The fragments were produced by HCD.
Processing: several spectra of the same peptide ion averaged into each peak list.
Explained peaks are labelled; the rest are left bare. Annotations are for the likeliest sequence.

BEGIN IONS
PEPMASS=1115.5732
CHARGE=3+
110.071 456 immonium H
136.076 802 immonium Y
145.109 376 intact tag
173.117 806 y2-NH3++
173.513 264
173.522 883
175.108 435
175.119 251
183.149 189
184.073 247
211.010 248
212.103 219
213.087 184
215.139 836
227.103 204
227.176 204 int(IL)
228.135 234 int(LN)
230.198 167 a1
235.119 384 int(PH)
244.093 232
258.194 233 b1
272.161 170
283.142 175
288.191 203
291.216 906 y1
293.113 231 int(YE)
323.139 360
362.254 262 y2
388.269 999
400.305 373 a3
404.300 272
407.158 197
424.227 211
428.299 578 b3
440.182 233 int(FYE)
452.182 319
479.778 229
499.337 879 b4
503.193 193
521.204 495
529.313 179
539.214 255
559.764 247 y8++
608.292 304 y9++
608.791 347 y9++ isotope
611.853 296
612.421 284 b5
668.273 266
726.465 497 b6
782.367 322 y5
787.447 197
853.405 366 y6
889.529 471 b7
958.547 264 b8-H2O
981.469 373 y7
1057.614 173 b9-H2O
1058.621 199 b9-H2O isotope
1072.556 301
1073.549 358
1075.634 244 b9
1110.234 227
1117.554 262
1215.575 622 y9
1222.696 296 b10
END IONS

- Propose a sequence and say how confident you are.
  * [iTRAQ4plex]-LGLALNYSVFFYEILNQPHQAC[Carbamidomethyl]EMAK[iTRAQ4plex] (99%)

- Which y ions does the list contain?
  y1, y2, y5, y6, y7, y8 and y9.

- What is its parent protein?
  14-3-3 protein I (14-3-3I, C0H4V6), residues 183 to 208.

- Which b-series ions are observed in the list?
  b1, b3, b4, b5, b6, b7, b9 and b10.

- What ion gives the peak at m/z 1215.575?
  m/z 1215.575 is assigned as y9, that is, the last 9 residues (PHQACEMAK), charge 1+.